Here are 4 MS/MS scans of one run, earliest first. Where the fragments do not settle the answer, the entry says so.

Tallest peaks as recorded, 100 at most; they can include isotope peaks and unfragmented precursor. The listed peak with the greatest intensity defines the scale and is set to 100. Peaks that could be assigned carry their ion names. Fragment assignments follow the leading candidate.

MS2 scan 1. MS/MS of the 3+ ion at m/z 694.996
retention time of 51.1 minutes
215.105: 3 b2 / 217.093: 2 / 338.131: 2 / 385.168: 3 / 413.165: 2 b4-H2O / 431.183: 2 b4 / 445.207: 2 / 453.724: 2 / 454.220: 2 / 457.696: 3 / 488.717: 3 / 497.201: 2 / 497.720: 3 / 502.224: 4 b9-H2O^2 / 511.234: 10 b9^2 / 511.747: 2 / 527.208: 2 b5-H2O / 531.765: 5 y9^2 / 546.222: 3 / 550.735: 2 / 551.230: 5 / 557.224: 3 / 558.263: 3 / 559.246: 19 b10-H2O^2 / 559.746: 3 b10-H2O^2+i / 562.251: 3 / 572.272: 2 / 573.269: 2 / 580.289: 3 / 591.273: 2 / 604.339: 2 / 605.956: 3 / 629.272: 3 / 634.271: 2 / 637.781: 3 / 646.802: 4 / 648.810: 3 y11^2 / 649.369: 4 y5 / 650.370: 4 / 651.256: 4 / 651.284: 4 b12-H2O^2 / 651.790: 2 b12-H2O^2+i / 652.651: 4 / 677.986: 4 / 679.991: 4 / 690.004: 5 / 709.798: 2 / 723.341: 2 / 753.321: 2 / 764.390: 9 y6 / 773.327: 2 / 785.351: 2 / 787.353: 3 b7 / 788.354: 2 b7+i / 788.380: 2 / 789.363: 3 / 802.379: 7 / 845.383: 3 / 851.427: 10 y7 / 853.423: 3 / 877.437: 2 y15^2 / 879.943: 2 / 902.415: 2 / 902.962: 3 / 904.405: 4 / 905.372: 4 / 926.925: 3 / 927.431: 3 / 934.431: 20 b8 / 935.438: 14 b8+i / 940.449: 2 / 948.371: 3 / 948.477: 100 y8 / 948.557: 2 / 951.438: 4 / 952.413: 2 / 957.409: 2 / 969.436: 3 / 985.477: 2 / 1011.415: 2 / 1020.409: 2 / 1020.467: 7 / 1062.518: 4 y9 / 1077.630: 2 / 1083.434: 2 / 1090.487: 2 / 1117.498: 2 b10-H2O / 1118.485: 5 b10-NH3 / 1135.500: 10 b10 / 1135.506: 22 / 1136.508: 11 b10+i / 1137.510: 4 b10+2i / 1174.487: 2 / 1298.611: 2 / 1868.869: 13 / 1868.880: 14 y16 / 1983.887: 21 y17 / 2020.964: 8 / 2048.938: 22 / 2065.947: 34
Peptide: VDDTNKNFSNPSDFNLQK (confidence 0.99)
Calculated monoisotopic mass: 2081.9654 Da
Intensity explained: 50%
Measured neutral mass: 2081.966 Da

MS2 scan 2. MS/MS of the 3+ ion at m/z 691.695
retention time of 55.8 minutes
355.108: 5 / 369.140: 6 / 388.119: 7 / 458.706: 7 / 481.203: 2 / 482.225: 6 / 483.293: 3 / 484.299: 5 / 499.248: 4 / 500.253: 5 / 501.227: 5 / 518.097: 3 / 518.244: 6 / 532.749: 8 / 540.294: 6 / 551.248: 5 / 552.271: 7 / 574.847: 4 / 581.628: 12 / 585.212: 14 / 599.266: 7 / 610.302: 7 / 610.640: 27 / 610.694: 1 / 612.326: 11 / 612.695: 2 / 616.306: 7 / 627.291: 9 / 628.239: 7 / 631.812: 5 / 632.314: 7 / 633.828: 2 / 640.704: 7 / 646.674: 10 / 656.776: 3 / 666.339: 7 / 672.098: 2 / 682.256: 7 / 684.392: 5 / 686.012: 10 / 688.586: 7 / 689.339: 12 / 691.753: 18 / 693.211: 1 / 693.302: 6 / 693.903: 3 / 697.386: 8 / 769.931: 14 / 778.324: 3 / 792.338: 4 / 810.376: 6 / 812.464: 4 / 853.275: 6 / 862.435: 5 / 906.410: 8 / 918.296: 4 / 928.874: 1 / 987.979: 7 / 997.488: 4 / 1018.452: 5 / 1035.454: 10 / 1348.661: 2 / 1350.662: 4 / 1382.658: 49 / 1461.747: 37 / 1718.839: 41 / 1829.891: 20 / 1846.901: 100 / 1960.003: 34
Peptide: not identified
Measured neutral mass: 2072.063 Da

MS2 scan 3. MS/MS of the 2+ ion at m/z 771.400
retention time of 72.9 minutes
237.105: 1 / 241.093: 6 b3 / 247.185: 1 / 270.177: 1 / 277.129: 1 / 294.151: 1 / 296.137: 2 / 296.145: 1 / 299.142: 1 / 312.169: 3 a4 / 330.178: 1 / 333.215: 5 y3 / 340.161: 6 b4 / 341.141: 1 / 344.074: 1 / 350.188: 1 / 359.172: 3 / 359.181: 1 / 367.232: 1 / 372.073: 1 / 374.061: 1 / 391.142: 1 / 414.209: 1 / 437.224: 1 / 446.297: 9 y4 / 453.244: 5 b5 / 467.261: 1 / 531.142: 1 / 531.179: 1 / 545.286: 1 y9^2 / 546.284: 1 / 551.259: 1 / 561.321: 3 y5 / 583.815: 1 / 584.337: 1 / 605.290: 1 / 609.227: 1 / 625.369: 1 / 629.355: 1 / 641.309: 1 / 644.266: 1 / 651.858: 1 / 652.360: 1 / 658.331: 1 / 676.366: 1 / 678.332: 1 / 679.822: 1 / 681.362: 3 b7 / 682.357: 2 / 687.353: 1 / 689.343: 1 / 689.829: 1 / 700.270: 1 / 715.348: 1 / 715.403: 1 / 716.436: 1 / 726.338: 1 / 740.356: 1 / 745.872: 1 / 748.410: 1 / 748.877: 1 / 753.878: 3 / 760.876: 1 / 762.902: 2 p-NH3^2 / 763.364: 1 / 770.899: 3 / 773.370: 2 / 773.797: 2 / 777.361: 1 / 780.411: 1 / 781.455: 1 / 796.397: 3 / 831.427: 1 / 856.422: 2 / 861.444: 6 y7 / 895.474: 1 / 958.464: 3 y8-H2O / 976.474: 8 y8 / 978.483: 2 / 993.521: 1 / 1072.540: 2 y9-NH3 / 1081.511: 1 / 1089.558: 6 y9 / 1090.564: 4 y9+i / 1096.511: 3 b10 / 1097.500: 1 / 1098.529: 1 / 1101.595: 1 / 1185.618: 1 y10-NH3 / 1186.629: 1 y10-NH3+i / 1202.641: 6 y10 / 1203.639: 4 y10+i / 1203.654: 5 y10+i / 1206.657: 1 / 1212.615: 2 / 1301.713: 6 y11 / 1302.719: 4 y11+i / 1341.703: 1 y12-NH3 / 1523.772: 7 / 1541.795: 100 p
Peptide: S[-18.0106]NGVILDNWDLSVK (confidence 0.85)
Calculated monoisotopic mass: 1540.7886 Da
Intensity explained: 68%
Measured neutral mass: 1540.785 Da

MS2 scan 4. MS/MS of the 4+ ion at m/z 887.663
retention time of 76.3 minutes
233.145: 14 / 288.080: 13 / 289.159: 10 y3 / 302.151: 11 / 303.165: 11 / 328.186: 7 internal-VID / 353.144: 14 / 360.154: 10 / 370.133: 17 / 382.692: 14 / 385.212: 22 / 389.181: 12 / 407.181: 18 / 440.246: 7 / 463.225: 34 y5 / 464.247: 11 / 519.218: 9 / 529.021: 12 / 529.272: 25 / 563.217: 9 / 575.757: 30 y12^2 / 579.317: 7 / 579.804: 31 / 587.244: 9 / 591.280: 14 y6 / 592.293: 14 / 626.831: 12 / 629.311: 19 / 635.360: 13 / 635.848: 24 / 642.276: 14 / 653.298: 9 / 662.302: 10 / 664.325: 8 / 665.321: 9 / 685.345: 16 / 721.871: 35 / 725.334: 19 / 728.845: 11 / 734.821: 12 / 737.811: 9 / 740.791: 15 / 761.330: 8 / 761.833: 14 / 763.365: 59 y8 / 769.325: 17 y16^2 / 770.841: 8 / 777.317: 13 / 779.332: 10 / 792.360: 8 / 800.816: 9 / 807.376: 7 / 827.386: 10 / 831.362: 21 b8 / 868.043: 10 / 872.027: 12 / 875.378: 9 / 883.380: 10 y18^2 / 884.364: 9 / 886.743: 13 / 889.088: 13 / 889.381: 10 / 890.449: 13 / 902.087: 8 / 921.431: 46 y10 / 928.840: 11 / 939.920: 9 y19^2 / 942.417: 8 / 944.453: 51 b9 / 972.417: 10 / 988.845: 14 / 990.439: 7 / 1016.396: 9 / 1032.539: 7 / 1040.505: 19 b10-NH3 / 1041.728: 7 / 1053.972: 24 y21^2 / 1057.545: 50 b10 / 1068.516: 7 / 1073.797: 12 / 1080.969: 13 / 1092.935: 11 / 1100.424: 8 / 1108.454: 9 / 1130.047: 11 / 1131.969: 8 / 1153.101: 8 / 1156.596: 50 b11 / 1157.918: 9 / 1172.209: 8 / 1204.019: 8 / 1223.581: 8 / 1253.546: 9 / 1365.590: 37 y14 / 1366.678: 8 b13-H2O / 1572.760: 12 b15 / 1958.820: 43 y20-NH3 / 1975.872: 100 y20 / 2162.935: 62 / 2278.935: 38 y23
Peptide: AIGQSNEMLIVIDGMPINNGN[+0.9840]NTNDGTTAQSSGGR (confidence 0.40); alternatively AIGQSNEMLIVIDGMPINN[+0.9840]GNNTNDGTTAQSSGGR (confidence 0.30); alternatively AIGQSNEMLIVIDGMPINNGNN[+0.9840]TNDGTTAQSSGGR (confidence 0.15); alternatively AIGQSNEMLIVIDGMPIN[+0.9840]NGNNTNDGTTAQSSGGR (confidence 0.05)
The doubt is over which residue is modified.
Measured neutral mass: 3546.623 Da

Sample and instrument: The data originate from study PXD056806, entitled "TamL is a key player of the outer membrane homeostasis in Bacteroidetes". The sample was sourced from Flavobacterium johnsoniae. Proteins were digested with trypsin. The data come from timsTOF Pro.